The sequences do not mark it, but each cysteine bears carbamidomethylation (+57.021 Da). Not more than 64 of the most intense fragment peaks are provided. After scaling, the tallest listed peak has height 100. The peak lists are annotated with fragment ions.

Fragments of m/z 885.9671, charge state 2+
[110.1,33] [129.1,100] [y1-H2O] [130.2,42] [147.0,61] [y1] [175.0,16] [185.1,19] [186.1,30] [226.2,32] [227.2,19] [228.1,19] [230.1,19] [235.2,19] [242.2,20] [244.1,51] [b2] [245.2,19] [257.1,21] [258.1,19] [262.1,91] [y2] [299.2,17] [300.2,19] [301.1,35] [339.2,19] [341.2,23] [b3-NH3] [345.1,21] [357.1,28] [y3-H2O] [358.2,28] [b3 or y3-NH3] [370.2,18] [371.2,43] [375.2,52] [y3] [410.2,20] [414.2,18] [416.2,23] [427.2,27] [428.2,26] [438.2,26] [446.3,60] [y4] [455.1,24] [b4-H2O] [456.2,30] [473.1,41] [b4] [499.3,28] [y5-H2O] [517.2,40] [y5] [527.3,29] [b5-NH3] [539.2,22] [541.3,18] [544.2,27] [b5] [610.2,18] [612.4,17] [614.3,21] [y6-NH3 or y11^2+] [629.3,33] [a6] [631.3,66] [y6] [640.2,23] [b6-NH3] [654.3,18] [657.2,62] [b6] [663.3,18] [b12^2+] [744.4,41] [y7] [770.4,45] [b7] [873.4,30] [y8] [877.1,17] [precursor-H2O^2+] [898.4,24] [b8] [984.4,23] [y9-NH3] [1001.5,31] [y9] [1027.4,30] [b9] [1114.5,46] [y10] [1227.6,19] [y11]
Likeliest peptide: KDNDALLQEINAALDK
Estimated confidence: confident
Mods: none | Monoisotopic mass: 1769.9159 Da | Share of listed intensity explained: 61% | Cleavages seen: 13 of 15 | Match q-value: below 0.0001 | Order taken from the database: K1-D2, N3-D4

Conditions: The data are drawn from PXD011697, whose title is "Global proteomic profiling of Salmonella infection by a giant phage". The sample material stems from Salmonella phage SPN3US. The protease here was trypsin. Source instrument: Orbitrap Fusion Lumos. Low-resolution MS/MS; allow 0.5 m/z on fragment masses.